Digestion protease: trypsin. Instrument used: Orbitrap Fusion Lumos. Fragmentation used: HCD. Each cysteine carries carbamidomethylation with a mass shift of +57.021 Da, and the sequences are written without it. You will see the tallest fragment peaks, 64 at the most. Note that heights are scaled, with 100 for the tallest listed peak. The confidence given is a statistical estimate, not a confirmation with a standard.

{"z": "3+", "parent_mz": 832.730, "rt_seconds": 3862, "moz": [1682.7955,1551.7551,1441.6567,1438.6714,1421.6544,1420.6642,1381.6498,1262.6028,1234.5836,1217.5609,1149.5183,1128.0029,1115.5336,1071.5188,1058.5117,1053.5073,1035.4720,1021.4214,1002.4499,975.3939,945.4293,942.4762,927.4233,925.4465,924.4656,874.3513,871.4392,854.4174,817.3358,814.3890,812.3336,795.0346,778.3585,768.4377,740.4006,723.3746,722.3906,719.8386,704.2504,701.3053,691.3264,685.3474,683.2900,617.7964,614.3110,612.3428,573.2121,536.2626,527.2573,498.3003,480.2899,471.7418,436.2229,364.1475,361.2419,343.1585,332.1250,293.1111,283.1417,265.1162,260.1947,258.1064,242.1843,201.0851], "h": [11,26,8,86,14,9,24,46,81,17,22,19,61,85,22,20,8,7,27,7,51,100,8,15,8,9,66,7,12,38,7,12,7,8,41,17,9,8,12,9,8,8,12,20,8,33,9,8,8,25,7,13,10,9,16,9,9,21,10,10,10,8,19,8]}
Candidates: {"IKGEGEAEMLGFYEAMQNHTIK": "99%"}
Modifications: none | Chemical formula: C109H170N28O35S2 | Calculated mass: 2495.1825 Da | Precursor neutral mass: 2495.168 Da | Residues the ladder does not order: G3-E6, I21-K22
Labelled peaks: 260.19 is y(2), 361.24 is y(3), 498.30 is y(4), 612.34 is y(5), 740.40 is y(6), 871.44 is y(7), 436.22 is y(7)++, 942.48 is y(8), 471.74 is y(8)++, 1071.52 is y(9), 536.26 is y(9)++, 1234.58 is y(10), 617.80 is y(10)++, 1381.65 is y(11), 691.33 is y(11)++, 1438.67 is y(12), 719.84 is y(12)++, 1551.76 is y(13), 1682.80 is y(14), 1128.00 is y(20)++, 795.03 is y(21)+++, 242.18 is b(2), 614.31 is b(6), 685.35 is b(7), 814.39 is b(8), 945.43 is b(9), 1058.51 is b(10), 1115.53 is b(11), 1262.60 is b(12), 480.29 is y(4)-H2O, 722.39 is y(6)-H2O, 723.37 is y(6)-NH3, 854.42 is y(7)-NH3, 924.47 is y(8)-H2O, 925.45 is y(8)-NH3, 1053.51 is y(9)-H2O, 527.26 is y(9)-H2O++, 1217.56 is y(10)-NH3, 1420.66 is y(12)-H2O, 1421.65 is y(12)-NH3, 927.42 is b(9)-H2O, 201.09 is EA internal, 258.11 is GEA internal, 265.12 is YE-CO internal, 293.11 is YE internal, 332.13 is AEM internal, 364.15 is YEA internal